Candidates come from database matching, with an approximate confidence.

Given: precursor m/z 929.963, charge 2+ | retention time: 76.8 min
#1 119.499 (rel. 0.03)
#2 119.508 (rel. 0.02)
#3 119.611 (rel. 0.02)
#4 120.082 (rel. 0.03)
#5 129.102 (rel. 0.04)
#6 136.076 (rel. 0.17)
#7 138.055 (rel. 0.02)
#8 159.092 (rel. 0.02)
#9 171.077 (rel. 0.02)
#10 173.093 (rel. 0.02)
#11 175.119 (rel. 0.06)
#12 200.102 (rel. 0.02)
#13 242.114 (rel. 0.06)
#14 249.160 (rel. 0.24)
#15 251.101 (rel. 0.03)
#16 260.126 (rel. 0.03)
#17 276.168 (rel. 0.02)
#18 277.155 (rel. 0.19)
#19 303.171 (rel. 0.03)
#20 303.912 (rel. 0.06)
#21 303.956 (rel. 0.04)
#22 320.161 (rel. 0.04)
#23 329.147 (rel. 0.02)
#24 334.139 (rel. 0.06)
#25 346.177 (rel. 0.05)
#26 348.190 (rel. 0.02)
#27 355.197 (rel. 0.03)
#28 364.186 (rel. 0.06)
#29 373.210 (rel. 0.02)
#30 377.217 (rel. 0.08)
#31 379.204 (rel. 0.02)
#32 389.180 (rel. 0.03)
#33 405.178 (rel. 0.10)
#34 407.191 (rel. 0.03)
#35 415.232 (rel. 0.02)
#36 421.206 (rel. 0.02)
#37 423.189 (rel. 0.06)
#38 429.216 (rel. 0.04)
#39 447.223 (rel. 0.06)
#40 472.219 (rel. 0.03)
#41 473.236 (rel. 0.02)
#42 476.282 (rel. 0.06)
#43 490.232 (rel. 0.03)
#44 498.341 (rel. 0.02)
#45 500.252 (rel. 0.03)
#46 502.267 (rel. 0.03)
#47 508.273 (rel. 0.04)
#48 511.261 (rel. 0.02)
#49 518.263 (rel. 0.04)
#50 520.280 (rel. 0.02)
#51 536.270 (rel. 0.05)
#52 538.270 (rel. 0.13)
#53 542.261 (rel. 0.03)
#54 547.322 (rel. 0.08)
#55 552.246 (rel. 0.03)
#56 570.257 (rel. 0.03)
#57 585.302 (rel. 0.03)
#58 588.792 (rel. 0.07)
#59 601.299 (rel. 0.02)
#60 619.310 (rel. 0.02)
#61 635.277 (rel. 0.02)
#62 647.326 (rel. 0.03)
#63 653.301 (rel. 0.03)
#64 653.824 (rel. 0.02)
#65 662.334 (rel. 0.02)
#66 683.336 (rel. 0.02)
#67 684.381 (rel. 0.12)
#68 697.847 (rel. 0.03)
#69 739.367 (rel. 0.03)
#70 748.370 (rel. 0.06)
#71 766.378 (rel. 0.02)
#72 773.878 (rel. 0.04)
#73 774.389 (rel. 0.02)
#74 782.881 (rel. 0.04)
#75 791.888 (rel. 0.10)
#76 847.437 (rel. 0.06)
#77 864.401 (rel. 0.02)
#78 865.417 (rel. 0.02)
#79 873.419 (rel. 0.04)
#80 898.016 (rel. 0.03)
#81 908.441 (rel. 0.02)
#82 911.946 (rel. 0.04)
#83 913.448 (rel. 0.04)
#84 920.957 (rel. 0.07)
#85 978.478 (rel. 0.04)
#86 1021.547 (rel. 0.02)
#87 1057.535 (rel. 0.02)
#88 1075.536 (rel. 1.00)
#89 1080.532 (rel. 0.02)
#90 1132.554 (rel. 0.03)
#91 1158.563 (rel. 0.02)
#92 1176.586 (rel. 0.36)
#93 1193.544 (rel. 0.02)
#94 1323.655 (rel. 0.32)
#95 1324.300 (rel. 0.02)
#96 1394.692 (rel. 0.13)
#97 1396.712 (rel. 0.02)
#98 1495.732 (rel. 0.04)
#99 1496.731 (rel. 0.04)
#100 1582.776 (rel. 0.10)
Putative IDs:
  IYSTAFTPMYHAVTTR | confident, 99%
Chemical formula: C85H127N21O24S
Calculated monoisotopic mass: 1857.9084 Da
Share of listed intensity explained: 76%
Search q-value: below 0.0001
Source protein: Glutathione reductase, mitochondrial (Gsr, P47791)
Precursor neutral mass: 1857.911 Da
Order not shown by the fragments: none
Peaks accounted for: 1075.536 is y9; 1176.586 is y10; 1323.655 is y11; 249.160 is a2; 277.155 is b2; 136.076 is immonium Y; 538.270 is y9²⁺; 1394.692 is y12; 684.381 is y6; 1582.776 is y14; 791.888 is y14²⁺; 377.217 is y3; 547.322 is y5; 588.792 is y10²⁺; 920.957 is precursor-H2O²⁺; 364.186 is b3; 847.437 is y7; 476.282 is y4; 242.114 is internal STA-H2O; 423.189 is internal YSTA; 175.119 is y1; 447.223 is b4-H2O; 748.370 is y13²⁺; 346.177 is b3-H2O; 536.270 is b5; 320.161 is internal TAF; 978.478 is y8; 508.273 is a5; 1496.731 is y13+i; 518.263 is b5-H2O; 873.419 is y15²⁺; 1495.732 is y13; 782.881 is y14-H2O²⁺; 120.082 is immonium F; 260.126 is internal STA; 407.191 is internal STAF; 739.367 is y13-H2O²⁺; 697.847 is y12²⁺; 251.101 is internal YS; 662.334 is y11²⁺; 421.206 is internal TAFT; 864.401 is y15-H2O²⁺; 276.168 is y2; 766.378 is b7-H2O; 173.093 is internal TA; 653.824 is y11-NH3²⁺; 373.210 is internal AVTT; 683.336 is b6; 1057.535 is y9-H2O; 1158.563 is y10-H2O

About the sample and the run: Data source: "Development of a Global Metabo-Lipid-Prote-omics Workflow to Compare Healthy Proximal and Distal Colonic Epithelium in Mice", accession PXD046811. This one is from Mus musculus. The sample: genotype: wild type; health: healthy. The enzyme used for digestion was trypsin. Fragmentation by HCD; spectra measured on Q Exactive HF-X.